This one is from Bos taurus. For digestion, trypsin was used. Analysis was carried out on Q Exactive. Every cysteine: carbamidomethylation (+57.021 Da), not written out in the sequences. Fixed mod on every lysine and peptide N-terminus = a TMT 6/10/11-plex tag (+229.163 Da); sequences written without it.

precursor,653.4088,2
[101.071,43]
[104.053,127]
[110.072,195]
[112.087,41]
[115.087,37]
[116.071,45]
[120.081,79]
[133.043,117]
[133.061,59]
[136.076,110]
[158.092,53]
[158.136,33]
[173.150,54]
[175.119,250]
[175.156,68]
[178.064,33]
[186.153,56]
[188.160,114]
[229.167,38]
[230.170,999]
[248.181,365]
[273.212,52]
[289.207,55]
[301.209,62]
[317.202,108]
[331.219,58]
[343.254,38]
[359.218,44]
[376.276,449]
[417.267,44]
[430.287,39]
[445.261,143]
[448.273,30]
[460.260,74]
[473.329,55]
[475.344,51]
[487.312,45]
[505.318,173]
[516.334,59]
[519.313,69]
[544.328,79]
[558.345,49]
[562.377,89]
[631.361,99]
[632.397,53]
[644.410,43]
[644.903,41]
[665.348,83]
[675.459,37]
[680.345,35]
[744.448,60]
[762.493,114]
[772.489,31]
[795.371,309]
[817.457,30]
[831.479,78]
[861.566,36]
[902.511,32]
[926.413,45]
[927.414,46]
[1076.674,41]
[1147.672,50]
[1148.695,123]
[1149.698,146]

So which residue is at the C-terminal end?
Lysine, i.e. K.

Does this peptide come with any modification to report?
No, none to report.

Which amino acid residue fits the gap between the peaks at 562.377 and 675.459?
A difference of 113.082 is observed; it matches leucine or isoleucine (L/I), residue mass 113.084.

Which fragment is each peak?
- y1 +K, 376.276
- y2 +V, 475.344
- y3 +S, 562.377
- y4 +L, 675.459
- y5 +S, 762.493
- y6 +V, 861.566
- b1 +S, 317.202
- b2 +Q, 445.261
- b3 +V, 544.328
- b4 +S, 631.361
- b5 +L, 744.448
- b6 +S, 831.479
- a1, 289.207
- a2, 417.267
- a3, 516.334
- precursor-H2O++, 644.410
- precursor-NH3++, 644.903
- imm(Q), 101.071
- tag ion, 230.170

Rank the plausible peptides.
SQVSLSVK
Reliability: firm

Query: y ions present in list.
y1, y2, y3, y4, y5 and y6.